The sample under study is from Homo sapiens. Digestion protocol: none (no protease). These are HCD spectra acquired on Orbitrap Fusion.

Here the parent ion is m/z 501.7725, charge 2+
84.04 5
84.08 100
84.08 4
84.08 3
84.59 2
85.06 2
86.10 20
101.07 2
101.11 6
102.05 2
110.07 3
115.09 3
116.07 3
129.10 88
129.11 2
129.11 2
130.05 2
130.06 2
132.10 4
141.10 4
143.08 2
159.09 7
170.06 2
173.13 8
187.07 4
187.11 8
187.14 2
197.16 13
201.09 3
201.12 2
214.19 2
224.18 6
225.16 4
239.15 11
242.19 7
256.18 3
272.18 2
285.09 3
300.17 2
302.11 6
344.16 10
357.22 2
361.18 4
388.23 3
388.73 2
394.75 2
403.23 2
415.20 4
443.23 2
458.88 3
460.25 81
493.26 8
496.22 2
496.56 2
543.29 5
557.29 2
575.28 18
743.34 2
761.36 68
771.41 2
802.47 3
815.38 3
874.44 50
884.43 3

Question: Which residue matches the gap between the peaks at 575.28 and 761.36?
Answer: The two peaks differ by 186.08; this matches tryptophan (W), residue mass 186.08.

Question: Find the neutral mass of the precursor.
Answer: 1001.530 Da, from (m/z − 1.00728) × 2.

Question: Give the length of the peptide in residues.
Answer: Peptide length = 8 residues.

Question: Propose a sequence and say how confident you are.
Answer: KLWDVREG (confidence 99%)

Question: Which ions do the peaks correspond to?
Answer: 84.08 [Imm-K-NH3]; 460.25 [y4]; 761.36 [y6]; 874.44 [y7]; 86.10 [Imm-L/I]; 575.28 [y5]; 344.16 [y3-NH3]; 493.26 [precursor-NH3++]; 242.19 [b2]; 159.09 [Imm-W]; 101.11 [a1]; 224.18 [b2-H2O]; 302.11 [WD internal]; 543.29 [b4]; 84.04 [Imm-E-H2O]; 361.18 [y3]; 415.20 [LWD internal]; 225.16 [b2-NH3]; 187.07 [y2-H2O]; 256.18 [VR internal]; 102.05 [Imm-E]; 300.17 [LW internal]; 214.19 [a2]; 743.34 [y6-H2O]; 272.18 [LW-CO internal]; 443.23 [y4-NH3]; 557.29 [WDVR internal]

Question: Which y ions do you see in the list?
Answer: y3, y4, y5, y6 and y7.

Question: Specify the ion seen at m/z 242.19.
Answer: The signal at m/z 242.19 is annotated b2: the first 2 residues (KL), charge 1+.

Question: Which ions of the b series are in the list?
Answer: b2 and b4.

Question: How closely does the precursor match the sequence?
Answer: Error +1.0 ppm vs. calculated m/z 501.7720.